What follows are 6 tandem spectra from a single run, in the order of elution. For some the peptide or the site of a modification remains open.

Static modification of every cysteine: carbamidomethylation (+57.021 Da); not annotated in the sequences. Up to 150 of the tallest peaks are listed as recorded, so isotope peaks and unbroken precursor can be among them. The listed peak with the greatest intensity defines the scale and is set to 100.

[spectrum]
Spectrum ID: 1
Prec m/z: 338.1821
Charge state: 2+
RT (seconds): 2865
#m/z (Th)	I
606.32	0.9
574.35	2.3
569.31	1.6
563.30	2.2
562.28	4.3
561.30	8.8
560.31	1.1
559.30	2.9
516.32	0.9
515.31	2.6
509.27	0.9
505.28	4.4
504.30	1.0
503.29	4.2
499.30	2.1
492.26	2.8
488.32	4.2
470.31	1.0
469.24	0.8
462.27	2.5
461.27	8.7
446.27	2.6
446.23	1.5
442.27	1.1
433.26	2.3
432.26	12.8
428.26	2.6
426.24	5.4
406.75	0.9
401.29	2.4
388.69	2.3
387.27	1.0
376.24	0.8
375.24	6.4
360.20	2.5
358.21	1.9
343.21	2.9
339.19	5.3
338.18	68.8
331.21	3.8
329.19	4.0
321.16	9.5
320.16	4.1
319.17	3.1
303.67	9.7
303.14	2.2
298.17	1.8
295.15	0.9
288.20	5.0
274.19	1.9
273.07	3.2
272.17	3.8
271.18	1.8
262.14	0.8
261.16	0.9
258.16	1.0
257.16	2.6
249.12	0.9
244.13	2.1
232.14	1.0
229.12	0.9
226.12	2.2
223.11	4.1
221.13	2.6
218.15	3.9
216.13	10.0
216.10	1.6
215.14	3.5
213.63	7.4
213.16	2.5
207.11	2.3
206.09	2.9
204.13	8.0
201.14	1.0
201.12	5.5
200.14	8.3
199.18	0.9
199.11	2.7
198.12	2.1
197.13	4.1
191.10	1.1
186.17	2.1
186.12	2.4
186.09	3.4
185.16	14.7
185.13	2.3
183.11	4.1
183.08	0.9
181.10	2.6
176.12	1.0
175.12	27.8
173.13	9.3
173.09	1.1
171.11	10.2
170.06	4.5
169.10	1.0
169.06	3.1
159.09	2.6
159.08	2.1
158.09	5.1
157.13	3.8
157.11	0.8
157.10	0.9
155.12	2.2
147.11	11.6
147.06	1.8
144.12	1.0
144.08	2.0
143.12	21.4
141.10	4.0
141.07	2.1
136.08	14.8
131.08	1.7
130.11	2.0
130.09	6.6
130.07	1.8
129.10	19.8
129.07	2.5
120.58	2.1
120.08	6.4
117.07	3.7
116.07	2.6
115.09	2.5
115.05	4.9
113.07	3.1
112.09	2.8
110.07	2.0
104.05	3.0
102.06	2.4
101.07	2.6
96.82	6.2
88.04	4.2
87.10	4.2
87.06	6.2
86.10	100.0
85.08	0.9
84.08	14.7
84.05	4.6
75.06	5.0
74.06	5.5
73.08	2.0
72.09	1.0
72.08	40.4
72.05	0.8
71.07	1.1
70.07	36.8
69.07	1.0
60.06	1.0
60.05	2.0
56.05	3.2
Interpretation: not identified
Precursor neutral mass: 674.350 Da

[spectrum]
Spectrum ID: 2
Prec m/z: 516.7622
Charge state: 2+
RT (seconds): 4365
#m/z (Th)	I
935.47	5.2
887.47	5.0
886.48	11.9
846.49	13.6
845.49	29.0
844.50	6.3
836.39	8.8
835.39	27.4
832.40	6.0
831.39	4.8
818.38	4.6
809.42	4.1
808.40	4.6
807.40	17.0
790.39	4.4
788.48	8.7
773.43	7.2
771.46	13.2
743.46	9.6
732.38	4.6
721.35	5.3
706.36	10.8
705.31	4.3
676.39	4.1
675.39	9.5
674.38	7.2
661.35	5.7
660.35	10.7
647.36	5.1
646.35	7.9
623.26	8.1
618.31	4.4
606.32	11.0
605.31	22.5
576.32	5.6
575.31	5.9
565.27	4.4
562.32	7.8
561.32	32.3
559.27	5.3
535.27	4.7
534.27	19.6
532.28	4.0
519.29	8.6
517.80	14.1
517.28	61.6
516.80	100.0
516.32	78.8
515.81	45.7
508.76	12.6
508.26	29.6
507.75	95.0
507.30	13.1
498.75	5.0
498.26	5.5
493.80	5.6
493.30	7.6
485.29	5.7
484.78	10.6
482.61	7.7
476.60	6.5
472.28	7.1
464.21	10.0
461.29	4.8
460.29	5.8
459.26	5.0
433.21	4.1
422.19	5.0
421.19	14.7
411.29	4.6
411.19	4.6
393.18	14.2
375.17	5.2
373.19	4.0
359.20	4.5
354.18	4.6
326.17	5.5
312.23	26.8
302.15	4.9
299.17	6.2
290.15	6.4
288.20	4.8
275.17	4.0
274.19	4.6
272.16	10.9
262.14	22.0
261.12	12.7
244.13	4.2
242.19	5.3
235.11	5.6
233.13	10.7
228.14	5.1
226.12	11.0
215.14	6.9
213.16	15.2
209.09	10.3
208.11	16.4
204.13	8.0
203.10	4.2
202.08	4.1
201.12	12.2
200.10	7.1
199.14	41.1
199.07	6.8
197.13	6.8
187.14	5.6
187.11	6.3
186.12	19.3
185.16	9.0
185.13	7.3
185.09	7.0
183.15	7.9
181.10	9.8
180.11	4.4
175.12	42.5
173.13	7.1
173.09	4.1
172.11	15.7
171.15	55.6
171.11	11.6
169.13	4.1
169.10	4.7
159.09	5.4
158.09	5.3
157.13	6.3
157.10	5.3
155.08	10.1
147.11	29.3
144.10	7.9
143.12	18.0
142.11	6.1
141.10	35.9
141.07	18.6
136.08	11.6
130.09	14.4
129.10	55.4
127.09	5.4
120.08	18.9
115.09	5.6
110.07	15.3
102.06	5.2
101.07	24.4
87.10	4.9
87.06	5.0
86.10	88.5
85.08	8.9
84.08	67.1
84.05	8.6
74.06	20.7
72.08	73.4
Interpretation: QPTTALMDR, probability 98%
Bond coverage: 7 of 8; Precursor neutral mass: 1031.510 Da
Peak annotations: 507.75 [p-H2O++]; 86.10 [imm. L/I]; 175.12 [y1]; 508.26 [p-H2O++ M+1]; 101.07 [a1]; 605.31 [y5]; 74.06 [imm. T]; 534.27 [y4]; 807.40 [y7]; 208.11 [b2-H2O]; 421.19 [y3]; 508.76 [p-H2O++ M+2]; 226.12 [b2]; 706.36 [y6]; 209.09 [b2-NH3]; 84.05 [imm. Q-NH3]; 290.15 [y2]; 299.17 [a3]; 158.09 [y1-NH3]; 422.19 [y3 M+1]; 87.10 [imm. L/I M+1]; 535.27 [y4 M+1]; 808.40 [y7 M+1]; 411.19 [b4-NH3]

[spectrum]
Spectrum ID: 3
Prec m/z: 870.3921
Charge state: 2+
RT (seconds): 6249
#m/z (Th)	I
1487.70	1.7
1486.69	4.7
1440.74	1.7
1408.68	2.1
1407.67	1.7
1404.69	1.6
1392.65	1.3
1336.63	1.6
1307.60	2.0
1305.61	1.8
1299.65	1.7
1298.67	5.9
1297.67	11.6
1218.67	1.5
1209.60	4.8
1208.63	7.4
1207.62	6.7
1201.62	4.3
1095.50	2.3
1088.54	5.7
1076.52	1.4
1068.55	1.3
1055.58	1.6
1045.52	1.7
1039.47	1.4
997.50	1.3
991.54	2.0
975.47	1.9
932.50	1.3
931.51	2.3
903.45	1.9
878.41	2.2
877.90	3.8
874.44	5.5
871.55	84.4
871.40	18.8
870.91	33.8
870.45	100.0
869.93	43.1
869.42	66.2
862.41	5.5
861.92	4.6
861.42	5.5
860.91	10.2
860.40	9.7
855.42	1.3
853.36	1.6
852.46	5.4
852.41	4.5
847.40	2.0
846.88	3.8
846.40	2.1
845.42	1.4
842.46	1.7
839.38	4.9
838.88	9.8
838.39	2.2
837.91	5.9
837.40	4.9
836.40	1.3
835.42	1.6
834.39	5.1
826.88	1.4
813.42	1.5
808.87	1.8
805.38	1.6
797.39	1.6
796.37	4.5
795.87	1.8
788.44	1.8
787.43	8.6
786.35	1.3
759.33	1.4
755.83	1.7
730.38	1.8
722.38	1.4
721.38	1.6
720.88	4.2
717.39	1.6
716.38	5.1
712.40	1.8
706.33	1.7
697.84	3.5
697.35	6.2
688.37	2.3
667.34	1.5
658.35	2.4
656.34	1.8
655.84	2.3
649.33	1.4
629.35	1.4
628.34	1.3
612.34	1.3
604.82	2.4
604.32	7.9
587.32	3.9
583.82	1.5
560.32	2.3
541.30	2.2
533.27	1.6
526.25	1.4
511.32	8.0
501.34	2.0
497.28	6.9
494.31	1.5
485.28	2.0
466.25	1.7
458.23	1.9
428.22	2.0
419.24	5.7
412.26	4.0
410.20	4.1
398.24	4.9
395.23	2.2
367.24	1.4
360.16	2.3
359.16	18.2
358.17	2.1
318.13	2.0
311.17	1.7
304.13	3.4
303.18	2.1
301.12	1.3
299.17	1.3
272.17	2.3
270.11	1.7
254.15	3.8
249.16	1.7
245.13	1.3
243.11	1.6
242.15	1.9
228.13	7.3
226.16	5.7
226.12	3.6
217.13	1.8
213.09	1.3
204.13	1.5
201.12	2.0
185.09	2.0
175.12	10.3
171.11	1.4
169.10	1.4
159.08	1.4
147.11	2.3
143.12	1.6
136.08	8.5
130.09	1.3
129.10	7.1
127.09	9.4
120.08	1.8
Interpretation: none found
Precursor neutral mass: 1738.770 Da

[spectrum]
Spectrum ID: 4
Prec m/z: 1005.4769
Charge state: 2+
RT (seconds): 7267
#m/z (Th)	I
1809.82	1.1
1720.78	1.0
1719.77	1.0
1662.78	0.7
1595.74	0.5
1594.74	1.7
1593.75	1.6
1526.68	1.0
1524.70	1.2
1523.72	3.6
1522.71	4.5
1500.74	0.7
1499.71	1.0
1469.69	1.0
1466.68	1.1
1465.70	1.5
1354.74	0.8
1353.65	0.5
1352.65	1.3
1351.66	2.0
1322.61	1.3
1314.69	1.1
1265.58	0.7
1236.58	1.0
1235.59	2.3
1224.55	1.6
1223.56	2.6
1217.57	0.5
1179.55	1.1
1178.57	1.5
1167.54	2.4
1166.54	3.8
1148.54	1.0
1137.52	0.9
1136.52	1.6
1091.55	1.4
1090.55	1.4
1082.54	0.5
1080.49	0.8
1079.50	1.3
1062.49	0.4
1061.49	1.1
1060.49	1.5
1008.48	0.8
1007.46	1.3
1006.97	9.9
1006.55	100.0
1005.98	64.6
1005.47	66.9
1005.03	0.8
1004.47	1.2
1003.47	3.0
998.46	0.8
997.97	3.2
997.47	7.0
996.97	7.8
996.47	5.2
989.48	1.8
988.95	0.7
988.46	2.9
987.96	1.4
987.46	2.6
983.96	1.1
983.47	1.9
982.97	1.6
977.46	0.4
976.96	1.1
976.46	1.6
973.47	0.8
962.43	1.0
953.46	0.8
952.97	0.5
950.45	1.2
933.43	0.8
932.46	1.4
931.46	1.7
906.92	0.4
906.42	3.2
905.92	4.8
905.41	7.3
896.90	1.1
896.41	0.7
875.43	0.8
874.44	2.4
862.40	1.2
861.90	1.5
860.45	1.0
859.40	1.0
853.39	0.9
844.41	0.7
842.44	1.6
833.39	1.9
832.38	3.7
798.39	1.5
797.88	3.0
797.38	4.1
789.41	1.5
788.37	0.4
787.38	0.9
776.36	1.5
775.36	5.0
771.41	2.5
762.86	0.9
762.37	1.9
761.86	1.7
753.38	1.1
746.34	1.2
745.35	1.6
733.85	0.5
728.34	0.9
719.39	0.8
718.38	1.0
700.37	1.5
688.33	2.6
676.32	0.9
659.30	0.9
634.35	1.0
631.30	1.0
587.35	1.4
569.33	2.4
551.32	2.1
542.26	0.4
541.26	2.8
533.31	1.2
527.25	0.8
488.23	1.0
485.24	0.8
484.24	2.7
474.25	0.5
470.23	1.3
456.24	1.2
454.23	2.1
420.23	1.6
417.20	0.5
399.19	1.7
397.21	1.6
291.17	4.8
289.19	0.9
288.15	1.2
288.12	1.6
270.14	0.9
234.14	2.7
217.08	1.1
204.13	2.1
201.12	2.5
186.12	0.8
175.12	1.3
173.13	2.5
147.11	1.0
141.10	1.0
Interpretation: no reliable match
Precursor neutral mass: 2008.939 Da

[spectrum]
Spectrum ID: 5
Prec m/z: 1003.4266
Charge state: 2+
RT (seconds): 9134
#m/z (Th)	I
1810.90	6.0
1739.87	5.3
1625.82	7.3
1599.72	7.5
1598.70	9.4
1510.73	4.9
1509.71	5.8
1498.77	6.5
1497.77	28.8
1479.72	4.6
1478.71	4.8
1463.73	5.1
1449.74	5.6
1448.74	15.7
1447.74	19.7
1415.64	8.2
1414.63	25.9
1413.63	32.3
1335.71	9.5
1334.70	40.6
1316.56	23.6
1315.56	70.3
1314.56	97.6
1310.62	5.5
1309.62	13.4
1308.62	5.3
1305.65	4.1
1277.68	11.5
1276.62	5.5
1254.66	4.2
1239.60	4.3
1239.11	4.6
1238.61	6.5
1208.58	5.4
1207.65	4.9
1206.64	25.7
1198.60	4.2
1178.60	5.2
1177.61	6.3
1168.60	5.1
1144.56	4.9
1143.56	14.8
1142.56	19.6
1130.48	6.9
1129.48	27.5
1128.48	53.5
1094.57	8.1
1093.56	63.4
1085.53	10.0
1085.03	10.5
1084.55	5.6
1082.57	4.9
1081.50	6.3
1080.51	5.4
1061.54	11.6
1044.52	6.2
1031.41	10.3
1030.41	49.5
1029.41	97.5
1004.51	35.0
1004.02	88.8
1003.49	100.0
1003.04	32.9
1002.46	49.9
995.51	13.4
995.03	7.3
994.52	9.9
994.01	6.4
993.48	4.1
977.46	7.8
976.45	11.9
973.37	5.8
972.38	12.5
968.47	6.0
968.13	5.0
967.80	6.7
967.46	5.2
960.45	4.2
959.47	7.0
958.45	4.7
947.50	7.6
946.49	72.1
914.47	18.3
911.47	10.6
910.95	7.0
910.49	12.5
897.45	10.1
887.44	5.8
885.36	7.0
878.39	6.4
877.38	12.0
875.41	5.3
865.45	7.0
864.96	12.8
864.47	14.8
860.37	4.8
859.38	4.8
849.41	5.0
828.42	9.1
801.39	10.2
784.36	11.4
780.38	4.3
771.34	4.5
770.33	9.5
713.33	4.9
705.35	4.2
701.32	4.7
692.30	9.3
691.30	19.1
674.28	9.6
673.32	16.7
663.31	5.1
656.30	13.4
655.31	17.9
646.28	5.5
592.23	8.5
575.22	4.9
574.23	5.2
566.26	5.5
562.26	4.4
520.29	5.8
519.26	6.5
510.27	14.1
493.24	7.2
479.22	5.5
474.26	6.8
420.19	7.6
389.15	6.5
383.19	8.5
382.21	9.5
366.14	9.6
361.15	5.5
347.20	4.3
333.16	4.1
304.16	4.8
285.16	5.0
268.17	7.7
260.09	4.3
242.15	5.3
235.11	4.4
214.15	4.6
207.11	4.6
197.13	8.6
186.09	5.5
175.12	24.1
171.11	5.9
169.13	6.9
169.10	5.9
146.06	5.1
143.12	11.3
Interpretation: no reliable match
Precursor neutral mass: 2004.839 Da

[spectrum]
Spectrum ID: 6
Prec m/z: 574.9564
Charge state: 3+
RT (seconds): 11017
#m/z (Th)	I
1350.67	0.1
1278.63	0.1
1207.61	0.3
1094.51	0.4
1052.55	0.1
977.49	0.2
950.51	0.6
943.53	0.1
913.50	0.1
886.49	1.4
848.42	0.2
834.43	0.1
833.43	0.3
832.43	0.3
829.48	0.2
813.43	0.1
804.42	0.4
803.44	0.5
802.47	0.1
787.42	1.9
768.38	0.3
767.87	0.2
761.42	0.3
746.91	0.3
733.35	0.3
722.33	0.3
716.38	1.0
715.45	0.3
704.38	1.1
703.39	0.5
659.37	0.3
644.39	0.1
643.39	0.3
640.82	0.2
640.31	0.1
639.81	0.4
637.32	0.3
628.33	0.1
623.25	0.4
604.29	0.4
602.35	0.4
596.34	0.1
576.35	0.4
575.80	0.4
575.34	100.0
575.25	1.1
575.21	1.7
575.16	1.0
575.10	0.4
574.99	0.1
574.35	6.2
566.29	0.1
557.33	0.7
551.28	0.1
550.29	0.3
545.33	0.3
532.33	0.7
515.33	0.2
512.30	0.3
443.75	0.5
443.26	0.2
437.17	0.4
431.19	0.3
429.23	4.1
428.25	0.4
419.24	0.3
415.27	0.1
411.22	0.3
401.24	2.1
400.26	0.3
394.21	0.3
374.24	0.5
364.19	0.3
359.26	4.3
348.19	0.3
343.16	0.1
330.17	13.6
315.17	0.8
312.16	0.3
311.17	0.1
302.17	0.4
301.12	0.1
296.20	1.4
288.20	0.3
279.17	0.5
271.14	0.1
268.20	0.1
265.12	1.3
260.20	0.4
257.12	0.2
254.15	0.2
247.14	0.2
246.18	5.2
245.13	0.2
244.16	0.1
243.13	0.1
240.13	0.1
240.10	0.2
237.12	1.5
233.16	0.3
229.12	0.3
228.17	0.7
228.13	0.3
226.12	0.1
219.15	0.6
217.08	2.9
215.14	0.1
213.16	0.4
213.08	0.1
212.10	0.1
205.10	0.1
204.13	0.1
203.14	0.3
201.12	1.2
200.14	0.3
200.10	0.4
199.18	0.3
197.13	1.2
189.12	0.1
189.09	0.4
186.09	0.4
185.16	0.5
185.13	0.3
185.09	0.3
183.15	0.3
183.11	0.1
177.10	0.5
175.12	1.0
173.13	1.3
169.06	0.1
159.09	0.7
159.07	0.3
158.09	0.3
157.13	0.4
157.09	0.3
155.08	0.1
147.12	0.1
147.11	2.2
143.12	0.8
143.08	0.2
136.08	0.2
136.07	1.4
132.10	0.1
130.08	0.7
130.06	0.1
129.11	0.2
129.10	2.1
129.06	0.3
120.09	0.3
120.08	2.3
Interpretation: unknown
Precursor neutral mass: 1721.847 Da

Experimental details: Recorded for this sample: organism: Synechococcus; treatment: uninfected. The peptides result from digestion with trypsin. Instrument: Q Exactive, HCD.